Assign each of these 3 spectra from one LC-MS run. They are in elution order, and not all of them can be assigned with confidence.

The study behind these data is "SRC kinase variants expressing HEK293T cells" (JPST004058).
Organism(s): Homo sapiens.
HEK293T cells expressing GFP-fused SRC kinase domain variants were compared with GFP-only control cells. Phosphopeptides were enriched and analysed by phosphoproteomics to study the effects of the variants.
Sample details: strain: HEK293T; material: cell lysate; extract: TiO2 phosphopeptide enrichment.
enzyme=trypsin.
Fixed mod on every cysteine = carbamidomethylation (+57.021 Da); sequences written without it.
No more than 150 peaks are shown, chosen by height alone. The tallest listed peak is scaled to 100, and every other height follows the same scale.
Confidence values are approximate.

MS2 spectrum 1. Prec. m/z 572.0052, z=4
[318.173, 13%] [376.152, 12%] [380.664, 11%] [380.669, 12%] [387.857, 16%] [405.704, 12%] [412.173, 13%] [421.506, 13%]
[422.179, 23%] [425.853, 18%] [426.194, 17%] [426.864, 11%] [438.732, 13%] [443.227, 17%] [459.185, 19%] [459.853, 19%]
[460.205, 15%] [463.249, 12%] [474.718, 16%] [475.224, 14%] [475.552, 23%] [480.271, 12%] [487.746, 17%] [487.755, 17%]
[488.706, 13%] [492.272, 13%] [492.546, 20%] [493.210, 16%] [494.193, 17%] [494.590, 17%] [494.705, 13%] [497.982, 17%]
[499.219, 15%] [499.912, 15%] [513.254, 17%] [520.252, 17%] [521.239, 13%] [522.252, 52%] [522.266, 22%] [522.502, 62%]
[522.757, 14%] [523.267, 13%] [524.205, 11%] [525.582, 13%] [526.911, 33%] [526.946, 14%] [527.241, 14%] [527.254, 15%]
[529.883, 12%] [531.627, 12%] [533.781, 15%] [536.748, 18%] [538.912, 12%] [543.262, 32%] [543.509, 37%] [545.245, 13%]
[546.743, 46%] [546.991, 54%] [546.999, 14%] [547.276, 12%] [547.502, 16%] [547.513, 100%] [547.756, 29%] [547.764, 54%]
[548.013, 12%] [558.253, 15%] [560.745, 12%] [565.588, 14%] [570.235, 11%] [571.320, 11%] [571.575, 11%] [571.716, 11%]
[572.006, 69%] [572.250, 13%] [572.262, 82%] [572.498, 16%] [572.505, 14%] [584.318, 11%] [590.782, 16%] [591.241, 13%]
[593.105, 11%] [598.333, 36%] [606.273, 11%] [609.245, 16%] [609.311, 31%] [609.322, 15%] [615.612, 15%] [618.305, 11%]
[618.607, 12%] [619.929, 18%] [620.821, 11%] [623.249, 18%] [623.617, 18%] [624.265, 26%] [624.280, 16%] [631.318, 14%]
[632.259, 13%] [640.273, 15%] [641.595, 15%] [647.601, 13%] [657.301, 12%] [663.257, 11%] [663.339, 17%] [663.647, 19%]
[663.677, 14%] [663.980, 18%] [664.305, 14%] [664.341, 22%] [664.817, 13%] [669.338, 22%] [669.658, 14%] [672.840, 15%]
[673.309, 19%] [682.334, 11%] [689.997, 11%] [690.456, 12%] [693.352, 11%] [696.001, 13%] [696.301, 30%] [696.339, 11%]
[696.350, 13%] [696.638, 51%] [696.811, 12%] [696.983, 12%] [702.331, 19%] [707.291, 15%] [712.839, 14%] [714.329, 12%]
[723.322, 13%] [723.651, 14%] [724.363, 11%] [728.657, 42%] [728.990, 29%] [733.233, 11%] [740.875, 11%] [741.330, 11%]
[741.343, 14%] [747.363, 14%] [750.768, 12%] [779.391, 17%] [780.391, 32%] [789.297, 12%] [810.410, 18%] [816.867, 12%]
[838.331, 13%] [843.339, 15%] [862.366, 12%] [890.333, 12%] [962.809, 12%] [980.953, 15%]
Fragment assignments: y6 at 598.333 | y8 +PD at 810.410 | y8++ at 405.704 | y12++ at 664.305 | y13++ +P at 712.839 | y13+++ at 475.552 | y14++ +G at 741.343 | y15+++ +P at 526.911 | y19+++ at 696.301 | y20+++ +P at 728.657 | y20++++ at 546.743 | b6 at 707.291 | b13+++ at 492.546 | y10-H2O++ at 558.253 | y15-H3PO4++ at 740.875 | b6-H3PO4 at 609.311 | b8-H2O at 843.339 | b8-H2O++ at 422.179 | b10-H2O++ at 499.219 | parent-H3PO4++++ at 547.513 | parent++++ at 572.006 | y15+++ M+1 at 527.241 | y20++++ M+1 at 546.991 | y20++++ M+1 at 546.999 | parent-H3PO4++++ M+1 at 547.764 | parent-H3PO4++++ M+2 at 548.013 | y19+++ M+1 at 696.638 | y20+++ M+1 at 728.990
Proposed peptide: TPGRQS[Phospho]PGPGHRS[Phospho]PDSGHVAK
Confidence: 0.45
Next best: T[Phospho]PGRQSPGPGHRS[Phospho]PDSGHVAK, 0.40; T[Phospho]PGRQS[Phospho]PGPGHRSPDSGHVAK, 0.05
Positional isomers that this scan does not fully resolve.
Organism: Homo sapiens

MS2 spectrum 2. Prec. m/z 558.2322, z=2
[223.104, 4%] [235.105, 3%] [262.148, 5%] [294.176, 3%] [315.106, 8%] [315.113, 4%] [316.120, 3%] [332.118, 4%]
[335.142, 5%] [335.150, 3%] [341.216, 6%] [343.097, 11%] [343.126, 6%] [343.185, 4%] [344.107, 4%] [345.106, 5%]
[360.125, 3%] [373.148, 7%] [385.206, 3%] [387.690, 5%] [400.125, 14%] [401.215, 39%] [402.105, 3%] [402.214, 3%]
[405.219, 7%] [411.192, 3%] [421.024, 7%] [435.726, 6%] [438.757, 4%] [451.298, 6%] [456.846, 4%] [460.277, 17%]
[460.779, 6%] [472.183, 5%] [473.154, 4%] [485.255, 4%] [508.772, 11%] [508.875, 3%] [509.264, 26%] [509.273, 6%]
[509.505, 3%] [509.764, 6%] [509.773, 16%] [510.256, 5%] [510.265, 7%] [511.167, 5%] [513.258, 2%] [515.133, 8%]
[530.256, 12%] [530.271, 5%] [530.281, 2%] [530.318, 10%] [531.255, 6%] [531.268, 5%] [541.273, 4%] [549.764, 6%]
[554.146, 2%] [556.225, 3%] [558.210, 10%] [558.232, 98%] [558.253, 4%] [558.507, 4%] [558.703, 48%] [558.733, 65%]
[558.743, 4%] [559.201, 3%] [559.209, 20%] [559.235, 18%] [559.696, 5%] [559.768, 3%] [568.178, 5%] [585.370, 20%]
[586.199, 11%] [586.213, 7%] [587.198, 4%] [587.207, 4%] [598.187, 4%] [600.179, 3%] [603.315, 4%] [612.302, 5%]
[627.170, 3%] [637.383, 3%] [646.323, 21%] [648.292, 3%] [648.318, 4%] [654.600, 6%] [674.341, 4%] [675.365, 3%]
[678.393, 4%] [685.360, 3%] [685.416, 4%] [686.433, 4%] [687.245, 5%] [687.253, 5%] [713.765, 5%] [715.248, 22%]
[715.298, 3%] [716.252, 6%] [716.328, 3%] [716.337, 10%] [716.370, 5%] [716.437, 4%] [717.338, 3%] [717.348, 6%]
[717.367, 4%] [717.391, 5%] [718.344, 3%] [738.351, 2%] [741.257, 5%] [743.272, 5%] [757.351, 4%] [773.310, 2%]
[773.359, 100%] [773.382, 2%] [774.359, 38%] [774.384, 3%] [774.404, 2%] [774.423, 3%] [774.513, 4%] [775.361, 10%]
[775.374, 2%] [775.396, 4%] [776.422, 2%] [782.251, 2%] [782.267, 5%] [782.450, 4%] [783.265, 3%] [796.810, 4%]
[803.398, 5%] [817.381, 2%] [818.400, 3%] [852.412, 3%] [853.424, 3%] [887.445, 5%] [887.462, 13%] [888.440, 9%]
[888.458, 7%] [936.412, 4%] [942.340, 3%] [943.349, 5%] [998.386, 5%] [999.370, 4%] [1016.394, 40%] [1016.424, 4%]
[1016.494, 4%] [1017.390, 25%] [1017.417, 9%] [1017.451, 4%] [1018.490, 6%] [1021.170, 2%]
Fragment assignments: y3 +PER at 401.215 | y4 +E at 530.256 | y5 +W at 716.337 | y6 +G at 773.359 | y7 +Y[Phospho] at 1016.394 | b3 +VY[Phospho]G at 400.125 | b4 +W at 586.213 | b5 +E at 715.248 | y7-H2O at 998.386 | y7-NH3 at 999.370 | a2 at 315.113 | a4 at 558.210 | a5 at 687.253 | parent++ at 558.232 | b5 M+1 at 716.252 | y5 M+1 at 717.338 | y6 M+1 at 774.359 | y7 M+1 at 1017.390
Proposed peptide: VY[Phospho]GWEPER
Confidence: 0.99
Mods: phosphorylation on Y2; Intensity explained: 35%; Bonds covered: 5 of 7; Organism: Homo sapiens

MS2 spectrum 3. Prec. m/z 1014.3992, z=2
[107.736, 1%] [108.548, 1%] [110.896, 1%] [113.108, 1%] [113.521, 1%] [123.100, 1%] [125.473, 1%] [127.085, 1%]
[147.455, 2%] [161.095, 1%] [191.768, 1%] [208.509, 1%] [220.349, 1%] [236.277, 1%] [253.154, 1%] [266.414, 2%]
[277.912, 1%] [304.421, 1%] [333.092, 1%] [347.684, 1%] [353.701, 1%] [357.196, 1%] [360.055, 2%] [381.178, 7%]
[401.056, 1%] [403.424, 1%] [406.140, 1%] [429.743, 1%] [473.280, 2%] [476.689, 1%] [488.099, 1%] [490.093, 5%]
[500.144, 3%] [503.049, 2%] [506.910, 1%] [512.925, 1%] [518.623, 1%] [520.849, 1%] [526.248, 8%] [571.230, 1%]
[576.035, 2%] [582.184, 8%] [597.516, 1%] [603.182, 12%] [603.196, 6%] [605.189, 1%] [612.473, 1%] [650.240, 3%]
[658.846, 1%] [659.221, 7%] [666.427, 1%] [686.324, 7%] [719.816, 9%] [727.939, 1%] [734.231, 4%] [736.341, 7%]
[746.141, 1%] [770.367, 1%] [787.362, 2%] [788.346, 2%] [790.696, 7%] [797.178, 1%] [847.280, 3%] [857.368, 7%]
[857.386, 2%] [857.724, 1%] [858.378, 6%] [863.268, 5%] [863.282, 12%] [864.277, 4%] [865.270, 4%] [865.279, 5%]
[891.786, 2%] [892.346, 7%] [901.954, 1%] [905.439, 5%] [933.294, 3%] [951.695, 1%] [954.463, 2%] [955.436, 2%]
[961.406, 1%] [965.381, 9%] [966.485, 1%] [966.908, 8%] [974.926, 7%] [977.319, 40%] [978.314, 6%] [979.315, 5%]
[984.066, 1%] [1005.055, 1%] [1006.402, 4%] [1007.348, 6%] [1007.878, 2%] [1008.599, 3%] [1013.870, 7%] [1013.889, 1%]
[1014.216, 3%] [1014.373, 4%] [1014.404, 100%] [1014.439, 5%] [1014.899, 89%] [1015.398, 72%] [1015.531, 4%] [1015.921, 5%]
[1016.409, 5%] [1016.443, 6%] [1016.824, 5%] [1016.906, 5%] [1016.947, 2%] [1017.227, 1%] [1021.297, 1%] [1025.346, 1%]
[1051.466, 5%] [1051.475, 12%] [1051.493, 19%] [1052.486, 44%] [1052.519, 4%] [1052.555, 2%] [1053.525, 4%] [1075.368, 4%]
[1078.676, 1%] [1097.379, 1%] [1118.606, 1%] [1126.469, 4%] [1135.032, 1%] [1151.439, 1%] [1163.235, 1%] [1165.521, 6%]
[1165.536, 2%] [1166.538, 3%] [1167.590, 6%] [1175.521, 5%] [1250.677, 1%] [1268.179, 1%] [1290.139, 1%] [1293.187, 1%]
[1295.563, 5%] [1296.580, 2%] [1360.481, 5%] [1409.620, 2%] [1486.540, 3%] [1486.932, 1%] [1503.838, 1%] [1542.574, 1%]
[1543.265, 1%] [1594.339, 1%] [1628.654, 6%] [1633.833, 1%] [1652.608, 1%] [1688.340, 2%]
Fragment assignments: y7 at 857.386 | y9 +PP at 1051.493 | y9++ at 526.248 | y10 +N at 1165.521 | y14++ at 892.346 | b4 at 603.182 | b5 +M at 734.231 | b6 +E at 863.268 | b7 +N at 977.319 | b12 at 1486.540 | parent++ at 1014.404 | int. PPAD at 381.178 | b6 M+1 at 864.277 | parent++ M+1 at 1014.899 | parent++ M+2 at 1015.398
Proposed peptide: MLY[Phospho]DMENPPADEYFGR
Confidence: 0.90
Mods: phosphorylation on Y3; Intensity explained: 47%; Bonds covered: 7 of 15; Organism: Homo sapiens